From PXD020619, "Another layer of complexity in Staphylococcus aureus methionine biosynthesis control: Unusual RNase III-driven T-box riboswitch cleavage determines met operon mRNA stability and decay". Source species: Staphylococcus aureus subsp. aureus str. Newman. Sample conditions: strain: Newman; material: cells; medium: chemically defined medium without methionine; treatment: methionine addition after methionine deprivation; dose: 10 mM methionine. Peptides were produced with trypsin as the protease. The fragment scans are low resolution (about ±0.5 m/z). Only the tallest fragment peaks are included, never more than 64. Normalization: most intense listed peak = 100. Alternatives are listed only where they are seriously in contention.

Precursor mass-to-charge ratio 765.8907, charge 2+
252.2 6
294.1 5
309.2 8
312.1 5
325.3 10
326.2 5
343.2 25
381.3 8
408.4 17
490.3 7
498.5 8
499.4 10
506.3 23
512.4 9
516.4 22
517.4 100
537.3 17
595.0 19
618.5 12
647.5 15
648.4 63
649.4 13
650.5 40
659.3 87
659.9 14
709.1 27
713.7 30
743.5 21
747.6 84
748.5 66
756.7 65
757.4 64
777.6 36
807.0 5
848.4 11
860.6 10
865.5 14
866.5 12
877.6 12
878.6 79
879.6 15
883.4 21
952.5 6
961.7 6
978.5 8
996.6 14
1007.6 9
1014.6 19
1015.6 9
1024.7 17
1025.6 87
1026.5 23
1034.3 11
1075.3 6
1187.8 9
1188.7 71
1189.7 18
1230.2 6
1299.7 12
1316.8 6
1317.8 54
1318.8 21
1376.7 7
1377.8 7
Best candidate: NVEYFTEMPVR[Label:13C(6)15N(4)]K[Label:13C(6)15N(2)]
Est. probability: 99%
Mass error: +0.1 ppm
Bonds covered: 9 of 11
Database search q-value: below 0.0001
Protein match: Alkaline shock response membrane anchor protein AmaP (NWMN_2088, A0A0H3K9V4)
Residues: 155-166
Taxon: Staphylococcus aureus
Residues the ladder does not order: P9-R11
Peak labels: 325.3 (b3-H2O) | 343.2 (b3) | 499.4 (y4-H2O) | 506.3 (b4) | 517.4 (y4) | 595.0 (y9^2) | 648.4 (y5) | 649.4 (y5 13C) | 659.3 (y10^2) | 709.1 (y11^2) | 756.7 (precursor-H2O^2) | 777.6 (y6) | 860.6 (y7-H2O) | 865.5 (b7-H2O) | 878.6 (y7) | 879.6 (y7 13C) | 883.4 (b7) | 1007.6 (y8-H2O) | 1014.6 (b8) | 1015.6 (b8 13C) | 1025.6 (y8) | 1026.5 (y8 13C) | 1188.7 (y9) | 1189.7 (y9 13C) | 1299.7 (y10-H2O) | 1317.8 (y10) | 1318.8 (y10 13C) | 1376.7 (b11) | 1377.8 (b11 13C)